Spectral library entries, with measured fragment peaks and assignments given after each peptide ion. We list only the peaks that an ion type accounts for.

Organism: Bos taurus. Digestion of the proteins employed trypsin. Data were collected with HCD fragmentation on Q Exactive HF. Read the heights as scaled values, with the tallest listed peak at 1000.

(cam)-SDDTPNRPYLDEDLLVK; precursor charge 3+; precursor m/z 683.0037
147.113 (I=764) (y1)
201.124 (I=98) (internal LD-CO)
217.082 (I=346) (internal DT)
227.175 (I=104) (internal LL)
228.171 (I=102) (y2-H2O)
229.118 (I=150) (internal LD)
232.091 (I=343) (a2)
242.077 (I=741) (b2-H2O)
246.181 (I=803) (y2)
260.088 (I=804) (b2)
261.124 (I=111) (internal PY)
332.107 (I=88) (internal DDT)
359.265 (I=288) (y3)
368.205 (I=204) (internal PNR)
375.115 (I=888) (b3)
469.249 (I=94) (internal TPNR)
472.351 (I=481) (y4)
476.165 (I=338) (b4)
587.376 (I=146) (y5)
716.416 (I=263) (y6)
733.306 (I=96) (internal PYLDED)
786.425 (I=1000) (y13++)
831.443 (I=275) (y7)
836.952 (I=479) (y14++)
894.460 (I=419) (y15++)
944.525 (I=112) (y8)
951.970 (I=213) (y16++)
1107.590 (I=121) (y9)
1204.637 (I=151) (y10)
Certainty: high, 90%